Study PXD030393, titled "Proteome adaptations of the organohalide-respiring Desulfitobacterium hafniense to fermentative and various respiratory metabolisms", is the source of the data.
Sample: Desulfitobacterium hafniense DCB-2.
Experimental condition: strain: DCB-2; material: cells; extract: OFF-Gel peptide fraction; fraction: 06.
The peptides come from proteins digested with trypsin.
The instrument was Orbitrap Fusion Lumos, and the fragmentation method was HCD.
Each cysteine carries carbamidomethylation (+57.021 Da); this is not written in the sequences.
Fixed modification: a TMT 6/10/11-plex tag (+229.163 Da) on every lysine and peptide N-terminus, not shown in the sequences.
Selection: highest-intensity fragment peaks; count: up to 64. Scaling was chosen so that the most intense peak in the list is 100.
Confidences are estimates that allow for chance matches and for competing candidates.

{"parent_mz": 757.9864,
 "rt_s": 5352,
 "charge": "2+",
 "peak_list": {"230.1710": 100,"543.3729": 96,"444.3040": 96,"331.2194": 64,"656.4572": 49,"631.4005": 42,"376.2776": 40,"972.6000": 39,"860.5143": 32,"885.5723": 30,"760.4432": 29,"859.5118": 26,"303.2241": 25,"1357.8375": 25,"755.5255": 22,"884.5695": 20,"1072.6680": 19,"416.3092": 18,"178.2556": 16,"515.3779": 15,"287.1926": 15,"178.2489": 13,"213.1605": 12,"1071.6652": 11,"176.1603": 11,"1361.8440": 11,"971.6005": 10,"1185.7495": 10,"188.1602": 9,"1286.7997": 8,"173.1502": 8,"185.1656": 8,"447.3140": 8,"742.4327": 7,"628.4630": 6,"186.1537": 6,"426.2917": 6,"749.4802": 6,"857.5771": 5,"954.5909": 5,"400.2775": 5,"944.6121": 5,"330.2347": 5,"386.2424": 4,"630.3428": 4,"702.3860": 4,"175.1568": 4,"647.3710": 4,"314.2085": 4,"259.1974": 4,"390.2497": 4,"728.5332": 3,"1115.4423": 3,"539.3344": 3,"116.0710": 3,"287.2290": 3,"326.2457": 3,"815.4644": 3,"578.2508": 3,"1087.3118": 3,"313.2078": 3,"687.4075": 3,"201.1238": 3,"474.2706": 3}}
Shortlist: {"TLVIVESPAK": "confident, 99%"}
Calculated mass: 1513.9485 Da; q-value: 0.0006; Source protein: DNA topoisomerase 1 (topA, B8FRH3); Position in protein: 4-13; Organism: Desulfitobacterium hafniense; Precursor neutral mass: 1513.958 Da; Order not fixed by the main ion series: none
Annotated peaks:
185.1656 → internal-LV-CO
213.1605 → internal-LV
230.1710 → tag ion
303.2241 → a(1)
326.2457 → internal-LVI
331.2194 → b(1)
376.2776 → y(1)
416.3092 → a(2)
426.2917 → b(2)-H2O
444.3040 → b(2)
447.3140 → y(2)
515.3779 → a(3)
543.3729 → b(3)
628.4630 → a(4)
631.4005 → y(4)
656.4572 → b(4)
742.4327 → y(5)-H2O
755.5255 → b(5)
760.4432 → y(5)
859.5118 → y(6)
884.5695 → b(6)
954.5909 → y(7)-H2O
971.6005 → b(7)
972.6000 → y(7)
1071.6652 → y(8)